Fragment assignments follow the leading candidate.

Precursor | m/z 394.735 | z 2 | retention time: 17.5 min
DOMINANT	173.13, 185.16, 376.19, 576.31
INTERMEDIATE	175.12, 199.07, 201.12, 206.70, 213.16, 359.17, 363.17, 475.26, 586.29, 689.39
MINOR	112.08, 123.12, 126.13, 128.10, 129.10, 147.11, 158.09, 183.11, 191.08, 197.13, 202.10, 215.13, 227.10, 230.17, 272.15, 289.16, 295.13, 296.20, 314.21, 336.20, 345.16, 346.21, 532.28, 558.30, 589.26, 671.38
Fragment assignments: 175.12 -> y1 +R; 289.16 -> y3 +GG; 376.19 -> y4 +S; 475.26 -> y5 +V; 576.31 -> y6 +T; 689.39 -> y7 +L; 213.16 -> b2 +VL; 314.21 -> b3 +T; 158.09 -> y1-NH3; 359.17 -> y4-NH3; 558.30 -> y6-H2O; 671.38 -> y7-H2O; 336.20 -> y7-H2O++; 296.20 -> b3-H2O; 185.16 -> a2; 173.13 -> int(TV-CO); 183.11 -> int(TV-H2O); 201.12 -> int(TV)
Proposed peptide: VLTVSGGR (99%)
Monoisotopic mass: 787.4552 Da
Intensity explained: 74%
Bond coverage: 6 of 7
Organism: Pyrococcus furiosus

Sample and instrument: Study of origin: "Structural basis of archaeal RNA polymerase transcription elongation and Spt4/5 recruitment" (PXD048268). Sample from Pyrococcus furiosus. Recorded for this sample: material: His-tag affinity eluate from cell lysate; genotype: His-tagged rpoD (RNA polymerase subunit D); treatment: pulldown bait: His-tagged RNA polymerase; time: 12 hours growth; medium: half-strength SME with yeast extract, peptone, pyruvate; setting: 95 °C, anaerobic. The peptides result from digestion with trypsin. Instrument = Q Exactive HF.